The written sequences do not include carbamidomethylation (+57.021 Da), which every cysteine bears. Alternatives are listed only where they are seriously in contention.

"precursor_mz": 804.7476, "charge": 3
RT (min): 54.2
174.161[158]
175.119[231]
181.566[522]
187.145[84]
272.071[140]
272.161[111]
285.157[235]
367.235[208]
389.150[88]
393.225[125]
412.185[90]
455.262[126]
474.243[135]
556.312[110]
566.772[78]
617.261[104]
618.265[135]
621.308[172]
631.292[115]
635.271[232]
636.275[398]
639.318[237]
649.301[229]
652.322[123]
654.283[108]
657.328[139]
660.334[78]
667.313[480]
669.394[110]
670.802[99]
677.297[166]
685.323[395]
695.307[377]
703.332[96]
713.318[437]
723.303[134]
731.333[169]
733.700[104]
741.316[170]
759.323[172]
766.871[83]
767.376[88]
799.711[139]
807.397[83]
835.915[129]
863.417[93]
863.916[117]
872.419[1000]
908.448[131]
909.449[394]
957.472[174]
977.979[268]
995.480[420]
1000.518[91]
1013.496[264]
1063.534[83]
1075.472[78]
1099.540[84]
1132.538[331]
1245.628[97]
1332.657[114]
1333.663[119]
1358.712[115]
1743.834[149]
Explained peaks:
mz,ion
175.12,y1
660.33,y5
807.40,y6
908.45,y7
995.48,y8
1132.54,y9
566.77,y9(2+)
1245.63,y10
1332.66,y11
766.87,y13(2+)
1743.83,y15
872.42,y15(2+)
957.47,y16(2+)
1099.54,y18(2+)
669.39,b5
863.42,y15-H2O(2+)
367.24,b3-H2O
1063.53,b9-NH3
187.15,a2
412.19,internal-PNAE
455.26,internal-K(ac)NK(ac)
556.31,internal-TK(ac)NK(ac)
767.38,y13(2+) iso1
863.92,y15-H2O(2+) iso1
1333.66,y11 iso1
Proposed peptides:
#1 ITK(ac)NK(ac)PNAESLHSTFQEIDR: 0.90
Modified residues: acetylation on K3 and acetylation on K5
Elemental formula: C104H166N30O36
Calculated mass: 2411.2081 Da
Precursor error: +5.3 ppm
Intensity explained: 35%
Cleavages seen: 12 of 19
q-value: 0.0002
Protein: E4 ubiquitin-protein ligase UFD2 (UFD2, P54860)
Location: 73-92
Organism: Saccharomyces cerevisiae
Measured neutral mass: 2411.221 Da

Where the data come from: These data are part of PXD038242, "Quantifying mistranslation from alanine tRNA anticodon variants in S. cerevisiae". The sample analysed here came from Saccharomyces cerevisiae. Conditions of this sample: material: cells; medium: medium lacking leucine and uracil. Protein digestion was performed with trypsin. Fragmentation by HCD; spectra measured on Orbitrap Eclipse.